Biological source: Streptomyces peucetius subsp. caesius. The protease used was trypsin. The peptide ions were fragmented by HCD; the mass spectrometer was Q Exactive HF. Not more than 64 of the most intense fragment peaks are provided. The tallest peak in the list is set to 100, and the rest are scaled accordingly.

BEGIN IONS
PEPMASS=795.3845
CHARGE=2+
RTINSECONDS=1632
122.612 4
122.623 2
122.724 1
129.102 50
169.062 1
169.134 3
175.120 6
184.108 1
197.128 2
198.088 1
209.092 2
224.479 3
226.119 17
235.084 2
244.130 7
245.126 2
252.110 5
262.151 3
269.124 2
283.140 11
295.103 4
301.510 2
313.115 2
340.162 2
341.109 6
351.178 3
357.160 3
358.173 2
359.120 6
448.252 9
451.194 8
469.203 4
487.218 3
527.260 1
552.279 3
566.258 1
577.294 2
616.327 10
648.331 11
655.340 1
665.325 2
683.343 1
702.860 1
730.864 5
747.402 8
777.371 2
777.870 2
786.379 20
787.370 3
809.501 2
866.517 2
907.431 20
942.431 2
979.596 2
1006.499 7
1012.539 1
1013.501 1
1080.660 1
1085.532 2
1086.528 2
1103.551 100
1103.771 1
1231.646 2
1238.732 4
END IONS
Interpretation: EGGDKPVC(+57.02)VAESVSR
Posterior probability: 99%
Other candidates: n/a
PTMs: carbamidomethylation on C8
Molecular formula: C64H108N20O25S
Calculated monoisotopic mass: 1588.7515 Da
Precursor mass error: +1.8 ppm
Bonds covered: 11 of 14
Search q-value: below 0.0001
From protein: MaoC family dehydratase (OGH68_07205, A0ABY6I2R5)
Protein's organism: Streptomyces peucetius
Measured neutral mass: 1588.754 Da
Fragment ions: 175.120 y1 | 262.151 y2 | 448.252 y4 | 577.294 y5 | 648.331 y6 | 747.402 y7 | 907.431 y8 | 1006.499 y9 | 1103.551 y10 | 552.279 y10^2+ | 1231.646 y11 | 616.327 y11^2+ | 730.864 y14^2+ | 359.120 b4 | 487.218 b5 | 683.343 b7 | 942.431 b9 | 245.126 y2-NH3 | 1085.532 y10-H2O | 1086.528 y10-NH3 | 169.062 b2-H2O | 341.109 b4-H2O | 469.203 b5-H2O | 566.258 b6-H2O | 665.325 b7-H2O | 655.340 a7 | 786.379 prec-H2O^2+ | 169.134 int PV-CO | 197.128 int PV | 244.130 int DK | 357.160 int PVC(+57.02) | 358.173 int GGDK